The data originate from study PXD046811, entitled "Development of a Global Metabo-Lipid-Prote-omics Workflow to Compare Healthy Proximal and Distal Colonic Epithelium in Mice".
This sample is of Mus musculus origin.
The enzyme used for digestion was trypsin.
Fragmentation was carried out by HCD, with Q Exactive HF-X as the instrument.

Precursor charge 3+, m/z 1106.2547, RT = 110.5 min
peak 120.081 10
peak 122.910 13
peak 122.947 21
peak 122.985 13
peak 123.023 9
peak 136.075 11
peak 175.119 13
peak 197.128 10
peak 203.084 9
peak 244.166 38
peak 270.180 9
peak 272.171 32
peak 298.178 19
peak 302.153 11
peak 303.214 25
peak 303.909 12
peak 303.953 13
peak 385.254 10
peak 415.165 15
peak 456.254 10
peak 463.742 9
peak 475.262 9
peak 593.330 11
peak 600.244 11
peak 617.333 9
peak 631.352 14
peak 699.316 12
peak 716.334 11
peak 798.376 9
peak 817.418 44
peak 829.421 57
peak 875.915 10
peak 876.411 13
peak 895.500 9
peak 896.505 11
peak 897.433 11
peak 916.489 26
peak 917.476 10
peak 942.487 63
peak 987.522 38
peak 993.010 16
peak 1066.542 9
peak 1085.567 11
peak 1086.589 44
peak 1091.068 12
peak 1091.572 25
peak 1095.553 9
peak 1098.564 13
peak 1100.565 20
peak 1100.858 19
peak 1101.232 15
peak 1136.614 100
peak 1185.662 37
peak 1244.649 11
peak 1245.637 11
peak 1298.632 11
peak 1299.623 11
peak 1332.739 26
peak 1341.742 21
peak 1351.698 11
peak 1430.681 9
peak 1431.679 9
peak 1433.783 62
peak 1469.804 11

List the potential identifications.
[-17.0265]-QGLYDRLPPLPVTPGMEGAGVVVAVGEGVGDRK (very strong)

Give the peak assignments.
303.214  y2
475.262  y4
631.352  y6
817.418  y8
916.489  y9
987.522  y10
1086.589  y11
1185.662  y12
593.330  y12 2+
1341.742  y14
1469.804  y16
942.487  y20 2+
993.010  y21 2+
1091.068  y23 2+
1244.649  y26 2+
716.334  b6
829.421  b7
463.742  b8 2+
1136.614  b10
617.333  b11 2+
1332.739  b12
1433.783  b13
1066.542  b21 2+
699.316  b6-NH3
1100.565  p-NH3 3+
197.128  internal PV
270.180  internal VVA
298.178  internal PVT
415.165  internal PGME
136.075  Y immonium
1091.572  y23 2+ iso1

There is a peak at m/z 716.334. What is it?
Assignment for m/z 716.334: b6, i.e. the first 6 residues (QGLYDR), charge 1+.

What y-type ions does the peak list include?
y2, y4, y6, y8, y9, y10, y11, y12, y14, y16, y20, y21, y23 and y26.

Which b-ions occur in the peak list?
b6, b7, b8, b10, b11, b12, b13 and b21.